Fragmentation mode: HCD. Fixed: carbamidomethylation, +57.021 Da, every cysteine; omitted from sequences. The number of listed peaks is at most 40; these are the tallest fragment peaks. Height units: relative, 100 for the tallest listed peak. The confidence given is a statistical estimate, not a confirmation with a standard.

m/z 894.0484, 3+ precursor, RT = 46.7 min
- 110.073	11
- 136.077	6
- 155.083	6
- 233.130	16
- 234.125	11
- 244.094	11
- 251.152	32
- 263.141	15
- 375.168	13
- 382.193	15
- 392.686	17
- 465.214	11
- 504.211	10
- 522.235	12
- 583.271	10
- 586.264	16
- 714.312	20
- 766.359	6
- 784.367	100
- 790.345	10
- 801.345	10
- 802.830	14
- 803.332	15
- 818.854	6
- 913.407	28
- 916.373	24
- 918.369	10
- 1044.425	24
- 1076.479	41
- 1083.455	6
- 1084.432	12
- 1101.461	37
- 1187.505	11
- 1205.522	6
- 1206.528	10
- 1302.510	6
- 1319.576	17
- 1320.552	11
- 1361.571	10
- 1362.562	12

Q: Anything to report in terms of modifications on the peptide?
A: No, none.

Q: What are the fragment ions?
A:
263.14	y2
586.26	y5
784.37	y7
392.69	y7++
913.41	y8
1076.48	y9
1205.52	y10
1319.58	y11
790.35	y13++
818.85	y14++
251.15	b2
382.19	b3
583.27	b5
714.31	b6
801.35	b7
916.37	b8
1044.43	b9
1101.46	b10
1361.57	b12
802.83	b14++
766.36	y7-H2O
1187.51	y10-H2O
1083.46	b10-H2O
1084.43	b10-NH3
155.08	int. GP
244.09	int. DQ
375.17	int. PYN
465.21	int. EPTH
504.21	int. PYNE
522.24	int. PTHEG
110.07	Imm-H
136.08	Imm-Y
803.33	b14++ 13C

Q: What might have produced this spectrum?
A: LHMSNMSDQGPYNEYEPTHEGPF - 0.99

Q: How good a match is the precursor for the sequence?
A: We calculate m/z 894.0408, so the error is +8.5 ppm.

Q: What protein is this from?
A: Leucine-rich repeat transmembrane neuronal protein 2 (LRRTM2, O43300), residues 473 to 495.

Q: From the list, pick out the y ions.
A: y2, y5, y7, y8, y9, y10, y11, y13 and y14.